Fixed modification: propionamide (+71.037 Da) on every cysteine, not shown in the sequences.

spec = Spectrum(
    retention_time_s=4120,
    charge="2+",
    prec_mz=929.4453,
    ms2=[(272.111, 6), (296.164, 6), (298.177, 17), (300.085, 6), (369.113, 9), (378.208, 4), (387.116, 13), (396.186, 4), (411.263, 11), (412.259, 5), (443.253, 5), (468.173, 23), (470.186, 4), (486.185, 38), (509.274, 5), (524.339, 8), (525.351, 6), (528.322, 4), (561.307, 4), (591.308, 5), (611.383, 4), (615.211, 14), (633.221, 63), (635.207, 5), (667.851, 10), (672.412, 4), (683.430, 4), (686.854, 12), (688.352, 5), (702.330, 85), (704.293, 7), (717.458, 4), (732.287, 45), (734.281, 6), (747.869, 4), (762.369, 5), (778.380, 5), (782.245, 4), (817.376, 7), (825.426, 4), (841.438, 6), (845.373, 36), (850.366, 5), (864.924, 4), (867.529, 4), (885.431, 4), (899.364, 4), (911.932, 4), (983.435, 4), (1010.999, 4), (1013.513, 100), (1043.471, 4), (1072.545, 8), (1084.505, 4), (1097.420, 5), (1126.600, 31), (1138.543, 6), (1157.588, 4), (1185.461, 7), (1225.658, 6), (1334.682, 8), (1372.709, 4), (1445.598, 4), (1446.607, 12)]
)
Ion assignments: -
Peptide: no peptide assigned

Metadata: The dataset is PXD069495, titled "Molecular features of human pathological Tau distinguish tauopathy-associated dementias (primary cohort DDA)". Sample origin: Homo sapiens. Recorded for this sample: material: cerebral cortex; clinical group: Alzheimer disease; extract: sarkosyl-insoluble fraction. The peptides result from digestion with trypsin. MS/MS acquired on timsTOF Pro.